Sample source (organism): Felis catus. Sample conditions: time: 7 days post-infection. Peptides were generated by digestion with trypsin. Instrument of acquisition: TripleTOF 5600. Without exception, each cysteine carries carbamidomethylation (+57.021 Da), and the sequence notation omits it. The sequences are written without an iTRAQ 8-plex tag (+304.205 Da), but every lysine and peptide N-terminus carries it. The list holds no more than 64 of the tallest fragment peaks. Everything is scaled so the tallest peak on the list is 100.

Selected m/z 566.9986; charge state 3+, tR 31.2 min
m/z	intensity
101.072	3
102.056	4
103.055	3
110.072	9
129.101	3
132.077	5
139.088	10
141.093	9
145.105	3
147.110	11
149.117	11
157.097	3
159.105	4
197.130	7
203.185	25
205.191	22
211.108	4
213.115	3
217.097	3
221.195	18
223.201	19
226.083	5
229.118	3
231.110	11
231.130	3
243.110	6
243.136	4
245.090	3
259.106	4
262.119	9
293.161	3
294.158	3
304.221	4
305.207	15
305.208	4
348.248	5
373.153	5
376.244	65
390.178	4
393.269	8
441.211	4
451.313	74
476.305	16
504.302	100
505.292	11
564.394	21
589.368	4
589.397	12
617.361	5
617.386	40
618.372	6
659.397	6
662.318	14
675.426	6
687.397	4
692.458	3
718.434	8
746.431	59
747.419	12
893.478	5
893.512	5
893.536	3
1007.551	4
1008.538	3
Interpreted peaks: 451.313 = y(1) +K, 564.394 = y(2) +I, 692.458 = y(3) +Q, 376.244 = b(1) +A, 504.302 = b(2) +Q, 617.386 = b(3) +L, 746.431 = b(4) +E, 893.512 = b(5) +F, 1007.551 = b(6) +N, 675.426 = y(3)-NH3, 348.248 = a(1), 476.305 = a(2), 589.397 = a(3), 718.434 = a(4), 305.208 = whole tag
Call: AQLEFNQIK
Conf.: high
Mods: only the fixed ones
Molecular formula: C63[13C]14H127N19[15N]2O21
Calculated mass: 1697.9926 Da
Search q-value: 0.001
Stretches of unproven order: none